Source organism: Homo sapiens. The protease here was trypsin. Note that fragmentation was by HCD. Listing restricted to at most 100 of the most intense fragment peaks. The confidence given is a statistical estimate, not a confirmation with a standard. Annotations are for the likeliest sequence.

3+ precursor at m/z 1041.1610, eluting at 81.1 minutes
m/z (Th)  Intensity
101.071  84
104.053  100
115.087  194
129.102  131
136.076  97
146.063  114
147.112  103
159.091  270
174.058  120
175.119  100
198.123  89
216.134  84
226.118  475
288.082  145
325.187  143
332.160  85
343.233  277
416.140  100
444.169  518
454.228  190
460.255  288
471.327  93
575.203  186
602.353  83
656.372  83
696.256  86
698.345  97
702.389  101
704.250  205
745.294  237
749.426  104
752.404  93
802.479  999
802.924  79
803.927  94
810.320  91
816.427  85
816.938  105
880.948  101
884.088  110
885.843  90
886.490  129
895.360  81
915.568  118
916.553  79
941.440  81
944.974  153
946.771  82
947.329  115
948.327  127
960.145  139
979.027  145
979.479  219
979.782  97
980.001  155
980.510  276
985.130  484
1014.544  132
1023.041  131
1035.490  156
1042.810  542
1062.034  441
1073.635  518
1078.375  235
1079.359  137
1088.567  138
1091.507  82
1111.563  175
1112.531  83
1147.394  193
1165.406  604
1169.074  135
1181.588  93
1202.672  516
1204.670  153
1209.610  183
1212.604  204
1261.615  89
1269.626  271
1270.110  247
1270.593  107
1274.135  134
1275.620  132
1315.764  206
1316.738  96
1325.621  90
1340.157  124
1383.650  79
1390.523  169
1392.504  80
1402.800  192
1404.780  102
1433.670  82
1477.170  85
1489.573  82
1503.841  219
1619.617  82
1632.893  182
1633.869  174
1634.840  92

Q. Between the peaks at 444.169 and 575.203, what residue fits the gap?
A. Gap of 131.034 observed, consistent with residue mass 131.040 for methionine (M).

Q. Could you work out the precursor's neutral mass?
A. In daltons, 3120.461, from (m/z − 1.00728) × 3.

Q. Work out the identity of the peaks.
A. 101.071 imm(Q) | 104.053 imm(M) | 129.102 y1-H2O | 147.112 y1 | 159.091 imm(W) | 325.187 PQV internal | 332.160 PFS internal | 343.233 y3 | 444.169 b3 | 454.228 PQVE internal | 460.255 PFSK internal | 471.327 y4 | 575.203 b4 | 656.372 PFSKPV internal | 704.250 b5 | 802.479 y7 | 816.938 y15^2 | 915.568 y8 | 947.329 b8 | 948.327 b8 M+1 | 979.027 y18^2 | 1035.490 parent-NH3^3 | 1073.635 y10 | 1078.375 b9 | 1147.394 b10-H2O | 1165.406 b10 | 1202.672 y11 | 1209.610 y23^2 | 1274.135 y24^2 | 1315.764 y12 | 1390.523 b12 | 1402.800 y13 | 1489.573 b13 | 1503.841 y14 | 1632.893 y15

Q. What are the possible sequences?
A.
#1 C[Carbamidomethyl]PWMEGGEMSPQVETSIEGTIPFSKPVK (confidence 0.98)

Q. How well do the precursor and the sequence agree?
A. The deviation from the calculated m/z of 1041.1608 is +0.2 ppm.

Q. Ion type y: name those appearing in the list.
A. y1, y3, y4, y7, y8, y10, y11, y12, y13, y14, y15, y18, y23 and y24.

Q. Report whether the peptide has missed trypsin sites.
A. None were missed.